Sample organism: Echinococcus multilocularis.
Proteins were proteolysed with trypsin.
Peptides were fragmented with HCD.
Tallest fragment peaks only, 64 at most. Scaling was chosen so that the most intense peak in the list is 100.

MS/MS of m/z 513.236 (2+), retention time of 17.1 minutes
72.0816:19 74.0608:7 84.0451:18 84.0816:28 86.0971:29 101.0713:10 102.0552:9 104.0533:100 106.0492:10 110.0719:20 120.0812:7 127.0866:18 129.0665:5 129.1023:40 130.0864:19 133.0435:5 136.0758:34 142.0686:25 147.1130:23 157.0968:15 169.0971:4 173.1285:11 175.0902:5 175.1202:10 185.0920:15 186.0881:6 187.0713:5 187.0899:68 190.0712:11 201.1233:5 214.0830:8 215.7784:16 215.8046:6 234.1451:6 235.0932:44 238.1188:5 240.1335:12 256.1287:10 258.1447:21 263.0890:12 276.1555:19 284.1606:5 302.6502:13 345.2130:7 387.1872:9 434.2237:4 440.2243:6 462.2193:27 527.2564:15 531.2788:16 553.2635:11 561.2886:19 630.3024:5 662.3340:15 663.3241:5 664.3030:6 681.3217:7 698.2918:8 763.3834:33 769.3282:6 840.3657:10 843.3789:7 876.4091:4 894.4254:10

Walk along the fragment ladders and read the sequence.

The precursor ion at m/z 513.236 carries charge 2+, so its neutral mass is 1024.457 Da.

y ladder (C-terminus first), start = water + proton (19.018):
y1 147.1130: +128.0952 = K
y2 276.1555: +129.0425 = E
y? 462.2193: +186.0638 = a mass that would fit W, or A + D, or E + G
y? 561.2886: +99.0693 = V
y? 662.3340: +101.0454 = T
y? 763.3834: +101.0494 = T
y? 894.4254: +131.0420 = M
Subtracting the last y ion from MH+: 131.04 = M

These singly charged ions give only part of the sequence: MMTTV(186.0638 Da)EK.

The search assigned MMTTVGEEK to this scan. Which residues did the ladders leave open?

186.0638 = GE (calculated 186.064)
Whole peptide: calculated 1024.457 Da, measured 1024.457.

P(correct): 99%
Peaks accounted for: 72.0816: immonium V | 74.0608: immonium T | 84.0451: immonium E-H2O | 84.0816: immonium K-NH3 | 102.0552: immonium E | 104.0533: immonium M | 129.1023: y1-H2O | 130.0864: y1-NH3 | 147.1130: y1 | 235.0932: a2 | 258.1447: y2-H2O | 263.0890: b2 | 276.1555: y2 | 387.1872: y3-H2O | 462.2193: y4 | 561.2886: y5 | 662.3340: y6 | 763.3834: y7 | 876.4091: y8-H2O | 894.4254: y8